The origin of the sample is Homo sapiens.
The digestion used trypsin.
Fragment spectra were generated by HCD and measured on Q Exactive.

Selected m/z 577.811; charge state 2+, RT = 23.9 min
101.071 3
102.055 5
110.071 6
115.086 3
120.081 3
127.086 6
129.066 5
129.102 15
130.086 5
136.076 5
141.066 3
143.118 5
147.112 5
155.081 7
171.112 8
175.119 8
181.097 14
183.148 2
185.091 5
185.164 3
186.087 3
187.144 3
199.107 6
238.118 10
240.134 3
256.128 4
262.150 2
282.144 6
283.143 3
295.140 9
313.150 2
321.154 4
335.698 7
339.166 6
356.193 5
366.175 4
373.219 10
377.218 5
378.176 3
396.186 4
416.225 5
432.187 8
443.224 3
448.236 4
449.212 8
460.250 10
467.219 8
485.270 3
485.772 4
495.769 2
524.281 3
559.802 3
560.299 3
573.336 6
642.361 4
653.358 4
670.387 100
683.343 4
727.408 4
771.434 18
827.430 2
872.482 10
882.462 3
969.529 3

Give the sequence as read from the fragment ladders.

Precursor m/z = 577.811, charge = 2+, neutral mass = 1153.607 Da.

In the y series, reading runs from the C-terminus and begins at water plus a proton (19.018):
y1 175.119: +156.101 = R
y3 373.219: +198.100 = maybe P + T; order not shown
y4 460.250: +87.031 = S
y5 573.336: +113.086 = L/I
y6 670.387: +97.051 = P
y7 771.434: +101.047 = T
y8 872.482: +101.048 = T
y9 969.529: +97.047 = P
The last y ion falls 185.09 short of MH+, which corresponds to maybe A + N, or G + Q; order not shown

In the b series, reading runs from the N-terminus and begins at a proton (1.007):
b(n) 129.066: +128.059 = maybe Q, or A + G; order not shown
b(n) 186.087: +57.021 = G
b(n) 283.143: +97.056 = P

The steps fix [128.059]GPTTPLS[198.100]R, where a mass stands for residues that they leave open. Leu and Ile weigh the same, so both are written L.

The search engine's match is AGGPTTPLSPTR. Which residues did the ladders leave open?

AG accounts for the 128.059 gap (calc. 128.059).
PT accounts for the 198.100 gap (calc. 198.100).
Its calculated mass is 1153.609 Da, and the precursor gives 1153.607.

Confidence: firm
Annotated peaks:
670.387: y6
771.434: y7
181.097: internal PT-18
238.118: internal GPT-18
373.219: y3
872.482: y8
460.250: y4
175.119: y1
467.219: b6-18
171.112: internal PT-28
335.698: y6(2+)
155.081: internal GP
127.086: internal GP-28
199.107: internal PT
573.336: y5
356.193: y3-17
129.066: b2
377.218: y7-18(2+)
185.091: internal SP
256.128: internal GPT
366.175: b5-18
485.772: y9(2+)+i
653.358: y6-17
101.071: a2
485.270: y9(2+)
969.529: y9
186.087: b3
443.224: y4-17
283.143: b4
313.150: internal GGPT